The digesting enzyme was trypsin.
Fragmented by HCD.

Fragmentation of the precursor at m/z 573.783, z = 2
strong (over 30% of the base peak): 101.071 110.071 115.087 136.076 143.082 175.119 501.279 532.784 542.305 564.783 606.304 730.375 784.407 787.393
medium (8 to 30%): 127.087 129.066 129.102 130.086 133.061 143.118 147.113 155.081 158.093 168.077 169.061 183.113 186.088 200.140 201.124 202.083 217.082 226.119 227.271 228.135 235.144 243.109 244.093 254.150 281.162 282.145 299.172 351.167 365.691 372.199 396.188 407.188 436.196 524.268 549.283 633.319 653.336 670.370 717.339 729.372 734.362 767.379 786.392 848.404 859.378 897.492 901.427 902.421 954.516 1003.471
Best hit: QGLNQGLNM[+15.9949]R
Probability correct: 90%
Lower-ranked matches: none found
PTMs: oxidation on M9
Chemical formula: C45H79N17O16S
Monoisotopic mass: 1145.5611 Da
Intensity explained: 36%
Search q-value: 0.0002
Neutral mass: 1145.551 Da
Peak annotations:
101.071	a1
158.093	a2
168.077	b2-H2O
169.061	b2-NH3
175.119	y1
186.088	b2
281.162	b3-H2O
282.145	b3-NH3
299.172	b3
372.199	y3-CH4SO
396.188	b4-NH3
436.196	y3
542.305	y5-CH4SO
549.283	y4
564.783	precursor-H2O 2+
606.304	y5
717.339	y6-NH3
734.362	y6
784.407	y7-CH4SO
848.404	y7
897.492	y8-CH4SO
954.516	y9-CH4SO